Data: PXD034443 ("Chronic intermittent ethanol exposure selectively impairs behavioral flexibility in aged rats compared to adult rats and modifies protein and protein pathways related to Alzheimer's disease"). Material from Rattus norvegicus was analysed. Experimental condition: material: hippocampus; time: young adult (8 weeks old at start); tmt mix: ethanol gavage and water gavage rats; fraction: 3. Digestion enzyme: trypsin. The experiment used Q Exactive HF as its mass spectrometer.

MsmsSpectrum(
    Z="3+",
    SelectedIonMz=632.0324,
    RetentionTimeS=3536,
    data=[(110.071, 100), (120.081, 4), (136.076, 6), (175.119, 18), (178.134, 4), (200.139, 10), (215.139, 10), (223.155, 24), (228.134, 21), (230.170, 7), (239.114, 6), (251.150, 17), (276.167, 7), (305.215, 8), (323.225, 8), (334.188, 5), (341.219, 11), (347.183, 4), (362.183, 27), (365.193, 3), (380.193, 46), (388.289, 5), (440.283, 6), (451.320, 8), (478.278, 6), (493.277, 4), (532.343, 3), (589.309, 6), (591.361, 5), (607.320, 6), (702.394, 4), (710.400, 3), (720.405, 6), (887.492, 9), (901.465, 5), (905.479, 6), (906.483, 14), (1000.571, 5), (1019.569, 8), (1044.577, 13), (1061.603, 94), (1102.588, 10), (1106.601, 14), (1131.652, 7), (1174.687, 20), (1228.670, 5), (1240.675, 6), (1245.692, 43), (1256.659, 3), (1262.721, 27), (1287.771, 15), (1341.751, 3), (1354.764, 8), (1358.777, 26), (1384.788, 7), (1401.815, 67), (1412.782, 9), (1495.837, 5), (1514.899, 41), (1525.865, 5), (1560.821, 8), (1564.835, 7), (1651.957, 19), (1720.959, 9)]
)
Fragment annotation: 110.071 immonium H; 1061.603 y6; 1401.815 y9; 380.193 b3; 1514.899 y10; 362.183 b3-H2O; 223.155 int. LH-CO; 228.134 int. IN; 1174.687 y7; 1651.957 y11; 175.119 y1; 251.150 int. LH; 1287.771 y8; 1044.577 b9; 341.219 int. INL; 215.139 a2; 200.139 int. IN-CO; 887.492 int. PNK[TMTpro]QD; 305.215 whole tag; 1384.788 y9-NH3; 478.278 int. LHIN; 720.405 b6; 589.309 b5-H2O; 607.320 b5; 702.394 b6-H2O; 493.277 b4; 365.193 int. HIN
Proposed peptide: ELHINLIPNK[TMTpro]QDR, probability 0.99
Chemical formula: C77[13C]7H141N23[15N]2O24; Mass error: -0.2 ppm; Bond coverage: 8 of 12; Observed mass: 1893.075 Da; Order taken from the database: E1-L2, P8-N9, K10-D12